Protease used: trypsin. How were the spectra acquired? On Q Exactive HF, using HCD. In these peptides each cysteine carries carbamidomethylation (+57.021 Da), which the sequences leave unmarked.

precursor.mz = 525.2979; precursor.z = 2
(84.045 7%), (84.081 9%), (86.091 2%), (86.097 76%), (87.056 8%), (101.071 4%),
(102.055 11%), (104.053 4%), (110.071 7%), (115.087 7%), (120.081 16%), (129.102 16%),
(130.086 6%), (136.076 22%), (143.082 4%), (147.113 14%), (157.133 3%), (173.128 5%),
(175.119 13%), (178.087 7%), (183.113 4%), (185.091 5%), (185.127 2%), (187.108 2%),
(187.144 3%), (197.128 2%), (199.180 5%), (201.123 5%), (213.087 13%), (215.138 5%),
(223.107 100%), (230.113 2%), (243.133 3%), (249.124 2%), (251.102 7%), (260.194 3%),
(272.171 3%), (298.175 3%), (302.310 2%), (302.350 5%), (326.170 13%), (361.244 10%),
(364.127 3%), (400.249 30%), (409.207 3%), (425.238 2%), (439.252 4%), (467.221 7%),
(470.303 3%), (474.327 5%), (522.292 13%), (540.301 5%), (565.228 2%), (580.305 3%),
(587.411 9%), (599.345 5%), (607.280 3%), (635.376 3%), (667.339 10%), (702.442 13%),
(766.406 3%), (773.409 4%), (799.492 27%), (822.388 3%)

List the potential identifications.
SYPDIITIK
Est. probability: 0.99

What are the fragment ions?
223.107  a2
86.097  L/I immonium
400.249  y7^2
799.492  y7
136.076  Y immonium
129.102  y1-H2O
147.113  y1
213.087  internal PD
326.170  internal PDI
702.442  y6
361.244  y3
84.081  K-NH3 immonium
587.411  y5
251.102  b2
130.086  y1-NH3
540.301  internal PDIIT
185.091  internal PD-CO
215.138  internal IT
474.327  y4
439.252  internal PDII
187.144  internal IT-CO
260.194  y2
197.128  internal IT-H2O